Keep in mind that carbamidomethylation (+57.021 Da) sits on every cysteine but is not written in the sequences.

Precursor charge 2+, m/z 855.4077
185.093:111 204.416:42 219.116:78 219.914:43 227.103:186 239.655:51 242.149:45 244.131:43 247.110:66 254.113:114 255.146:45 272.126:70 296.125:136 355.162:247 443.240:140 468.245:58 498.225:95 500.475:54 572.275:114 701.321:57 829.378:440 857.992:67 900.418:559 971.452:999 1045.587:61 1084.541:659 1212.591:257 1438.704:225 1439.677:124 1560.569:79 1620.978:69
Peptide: PSSPEQLAAGAEEGGGPR
Confidence in the match: confident
Close rivals: -
Modified residues: none
Molecular formula: C70H112N22O28
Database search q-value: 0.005
Protein match: Transcriptional regulator protein Pur-beta (PURB, Q96QR8)
Protein positions: 99-116
Taxon: Homo sapiens
Peptide ends: one end was not made by the enzyme
Order taken from the database: P1-S2, P4-E5, G10-A11, G14-R18
Peaks accounted for: 443.240 (y5), 572.275 (y6), 701.321 (y7), 829.378 (y9), 900.418 (y10), 971.452 (y11), 1084.541 (y12), 1212.591 (y13), 1438.704 (y15), 185.093 (b2), 272.126 (b3), 498.225 (b5), 255.146 (y2-NH3), 254.113 (b3-H2O), 244.131 (a3), 227.103 (int(PE)), 242.149 (int(QL)), 355.162 (int(PEQ)), 468.245 (int(PEQL))

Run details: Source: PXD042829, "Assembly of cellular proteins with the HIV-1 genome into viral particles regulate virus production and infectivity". Sample species: Homo sapiens. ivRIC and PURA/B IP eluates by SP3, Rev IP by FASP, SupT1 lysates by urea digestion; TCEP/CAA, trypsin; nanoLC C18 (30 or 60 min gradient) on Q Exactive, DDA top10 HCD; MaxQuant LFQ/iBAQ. The sample: strain: Jurkat Flp-In T-REx; material: GFP-trap immunoprecipitate from cell lysate. Digestion was done with trypsin. Spectra from Q Exactive. Multiply charged fragments may be listed at their singly charged m/z, since the data were charge-deconvoluted.